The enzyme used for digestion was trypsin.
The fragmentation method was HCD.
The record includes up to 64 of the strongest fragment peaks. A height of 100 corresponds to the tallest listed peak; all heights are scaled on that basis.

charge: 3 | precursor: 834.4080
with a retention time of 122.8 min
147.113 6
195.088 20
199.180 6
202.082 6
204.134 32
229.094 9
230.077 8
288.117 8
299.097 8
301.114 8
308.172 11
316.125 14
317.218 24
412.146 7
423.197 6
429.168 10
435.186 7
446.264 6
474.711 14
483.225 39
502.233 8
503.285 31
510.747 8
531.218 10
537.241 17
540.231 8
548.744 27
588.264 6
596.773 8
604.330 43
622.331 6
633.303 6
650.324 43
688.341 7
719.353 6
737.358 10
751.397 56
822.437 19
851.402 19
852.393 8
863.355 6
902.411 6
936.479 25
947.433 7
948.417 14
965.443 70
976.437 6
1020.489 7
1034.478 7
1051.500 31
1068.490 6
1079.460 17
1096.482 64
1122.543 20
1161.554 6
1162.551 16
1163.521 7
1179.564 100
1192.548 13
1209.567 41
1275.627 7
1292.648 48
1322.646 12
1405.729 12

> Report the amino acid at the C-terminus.
Lysine, symbol K.

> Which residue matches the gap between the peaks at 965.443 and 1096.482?
A difference of 131.039 is observed; it matches methionine (M), residue mass 131.040.

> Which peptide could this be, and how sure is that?
- GHLDNISNNMLLGADNAFTGEIGK (confident)

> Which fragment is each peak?
147.11: y1
195.09: b2
202.08: internal SN
204.13: y2
229.09: internal NN
230.08: internal DN
288.12: internal TGE
301.11: internal ADN
308.17: b3
316.13: internal SNN
317.22: y3
423.20: b4
435.19: internal FTGE
446.26: y4
474.71: b9-NH3^2+
483.23: b9^2+
503.29: y5
537.24: b5
540.23: b10-NH3^2+
548.74: b10^2+
596.77: b11-NH3^2+
604.33: y6
622.33: a6
633.30: b6-NH3
650.32: b6
719.35: b7-H2O
737.36: b7
751.40: y7
822.44: y8
851.40: b8
936.48: y9
947.43: b9-H2O
948.42: b9-NH3
965.44: b9
1034.48: y10-NH3
1051.50: y10
1068.49: a10
1079.46: b10-NH3
1096.48: b10
1122.54: y11
1161.55: y12-H2O
1179.56: y12
1192.55: b11-NH3
1209.57: b11
1275.63: y13-NH3
1292.65: y13
1322.65: b12
1405.73: y14

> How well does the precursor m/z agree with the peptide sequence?
With a calculated m/z of 834.4078, the error comes to +0.2 ppm.